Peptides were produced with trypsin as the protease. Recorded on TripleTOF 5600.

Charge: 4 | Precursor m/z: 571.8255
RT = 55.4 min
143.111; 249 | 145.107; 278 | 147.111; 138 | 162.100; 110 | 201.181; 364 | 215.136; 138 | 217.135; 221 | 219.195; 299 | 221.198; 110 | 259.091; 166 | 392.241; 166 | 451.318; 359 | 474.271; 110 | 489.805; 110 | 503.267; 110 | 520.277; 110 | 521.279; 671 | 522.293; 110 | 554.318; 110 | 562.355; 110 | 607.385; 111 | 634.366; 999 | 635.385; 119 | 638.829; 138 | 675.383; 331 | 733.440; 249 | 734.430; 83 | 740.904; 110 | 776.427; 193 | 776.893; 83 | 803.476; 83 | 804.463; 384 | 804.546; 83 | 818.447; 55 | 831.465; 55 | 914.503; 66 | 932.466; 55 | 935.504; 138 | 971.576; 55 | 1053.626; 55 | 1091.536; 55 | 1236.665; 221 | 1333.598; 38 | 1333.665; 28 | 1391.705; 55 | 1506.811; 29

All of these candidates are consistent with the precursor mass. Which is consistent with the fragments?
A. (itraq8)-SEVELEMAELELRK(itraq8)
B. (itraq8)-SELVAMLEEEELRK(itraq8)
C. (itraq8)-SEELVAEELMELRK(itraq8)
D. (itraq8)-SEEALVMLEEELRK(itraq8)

Choice B ((itraq8)-SELVAMLEEEELRK(itraq8)). The counts of b and y ions that match are 3 for A, 13 for B, 3 for C and 5 for D.

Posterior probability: 90%
Peak annotations:
451.318: y1
489.805: y5++
554.318: y6++
1236.665: y7
675.383: y8++
740.904: y9++
776.427: y10++
392.241: b1
521.279: b2
634.366: b3
733.440: b4
804.463: b5
935.504: b6
503.267: b2-H2O
259.091: int. EE